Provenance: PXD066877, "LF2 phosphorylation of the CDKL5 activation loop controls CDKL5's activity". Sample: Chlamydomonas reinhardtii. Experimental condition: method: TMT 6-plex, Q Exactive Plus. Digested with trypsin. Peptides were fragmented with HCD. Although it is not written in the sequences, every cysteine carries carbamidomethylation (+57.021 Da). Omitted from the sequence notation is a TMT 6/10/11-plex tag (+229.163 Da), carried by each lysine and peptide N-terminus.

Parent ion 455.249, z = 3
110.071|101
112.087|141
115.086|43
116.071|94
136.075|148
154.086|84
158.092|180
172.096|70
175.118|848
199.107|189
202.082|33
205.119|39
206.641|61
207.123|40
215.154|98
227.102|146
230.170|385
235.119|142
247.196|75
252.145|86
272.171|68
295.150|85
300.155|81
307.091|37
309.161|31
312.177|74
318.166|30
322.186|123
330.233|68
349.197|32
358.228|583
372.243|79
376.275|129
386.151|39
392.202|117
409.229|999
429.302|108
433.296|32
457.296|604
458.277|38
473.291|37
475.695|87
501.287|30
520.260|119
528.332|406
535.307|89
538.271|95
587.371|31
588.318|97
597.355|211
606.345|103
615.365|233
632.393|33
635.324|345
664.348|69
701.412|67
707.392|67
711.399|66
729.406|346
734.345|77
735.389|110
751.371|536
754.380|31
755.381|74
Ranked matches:
- QVASNPEPHR (99%)
Molecular formula: C55[13C]4H95N18[15N]O18 | Cleavages seen: 9 of 9 | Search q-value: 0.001 | Protein: AAA+ ATPase domain-containing protein (CHLRE_02g107050v5, A0A2K3E2P7) | Species: Chlamydomonas reinhardtii
Peak identities: 110.071: immonium H, 112.087: immonium R-NH3, 158.092: y1-NH3, 175.118: y1, 199.107: int PE-CO, 202.082: int SN, 205.119: y3²⁺, 207.123: int PH-CO, 227.102: int PE, 230.170: tag ion, 235.119: int PH, 295.150: y2-NH3, 309.161: y5-H2O²⁺, 312.177: y2, 318.166: y5²⁺, 330.233: a1, 358.228: b1, 392.202: y3-NH3, 409.229: y3, 429.302: a2, 457.296: b2, 520.260: y4-H2O, 528.332: b3, 538.271: y4, 587.371: a4, 597.355: b4-H2O, 615.365: b4, 635.324: y5, 701.412: a5, 711.399: b5-H2O, 729.406: b5